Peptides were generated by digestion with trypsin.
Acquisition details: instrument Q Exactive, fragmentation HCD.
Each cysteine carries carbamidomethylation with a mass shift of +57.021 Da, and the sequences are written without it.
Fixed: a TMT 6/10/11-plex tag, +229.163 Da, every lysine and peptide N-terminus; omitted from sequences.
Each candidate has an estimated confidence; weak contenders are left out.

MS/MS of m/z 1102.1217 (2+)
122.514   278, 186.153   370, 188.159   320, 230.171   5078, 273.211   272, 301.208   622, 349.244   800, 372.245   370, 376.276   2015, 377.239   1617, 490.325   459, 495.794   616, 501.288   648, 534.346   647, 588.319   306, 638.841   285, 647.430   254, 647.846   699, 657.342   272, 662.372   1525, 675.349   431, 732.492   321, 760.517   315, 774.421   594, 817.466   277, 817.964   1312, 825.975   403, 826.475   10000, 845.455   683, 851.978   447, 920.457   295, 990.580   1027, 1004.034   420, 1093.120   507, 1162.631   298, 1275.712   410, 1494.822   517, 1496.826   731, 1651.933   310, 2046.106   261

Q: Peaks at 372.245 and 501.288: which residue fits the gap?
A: Spacing 129.043 -> glutamate (E), residue mass 129.043.

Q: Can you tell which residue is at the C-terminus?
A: Lysine (K).

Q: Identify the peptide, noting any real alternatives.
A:
* AAESSVAPSREELLGTK (99%)

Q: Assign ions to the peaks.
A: cleaved tag at 230.171; a1 at 273.211; b1 at 301.208; b2 at 372.245; y1 at 376.276; b3 at 501.288; y3 at 534.346; b4 at 588.319; y4 at 647.430; b5-H2O at 657.342; b5 at 675.349; y5 at 760.517; b6 at 774.421; a7 at 817.466; b7 at 845.455; y14^2+ at 851.978; p-H2O^2+ at 1093.120